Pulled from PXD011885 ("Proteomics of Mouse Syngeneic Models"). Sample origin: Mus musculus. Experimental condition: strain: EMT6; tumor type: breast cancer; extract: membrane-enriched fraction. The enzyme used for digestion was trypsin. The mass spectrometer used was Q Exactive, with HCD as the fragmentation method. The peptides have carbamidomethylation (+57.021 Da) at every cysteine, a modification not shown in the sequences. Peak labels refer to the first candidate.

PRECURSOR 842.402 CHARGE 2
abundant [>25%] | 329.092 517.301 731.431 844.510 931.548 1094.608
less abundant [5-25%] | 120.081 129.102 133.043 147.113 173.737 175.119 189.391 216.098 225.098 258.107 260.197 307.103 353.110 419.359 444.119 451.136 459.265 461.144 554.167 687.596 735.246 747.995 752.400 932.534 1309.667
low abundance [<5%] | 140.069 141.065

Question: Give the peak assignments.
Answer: 147.11 y1 +K | 260.20 y2 +L | 517.30 y4 +EQ | 731.43 y6 +TI | 844.51 y7 +L | 931.55 y8 +S | 1094.61 y9 +Y | 129.10 y1-H2O | 329.09 b3-H2O | 444.12 b4-H2O | 735.25 b6-H2O | 258.11 EQ internal | 461.14 GCDQ internal | 133.04 Imm-C(cam)

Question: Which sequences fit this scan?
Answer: EGCDQYSLTIEQLK
Conf.: confident, 99%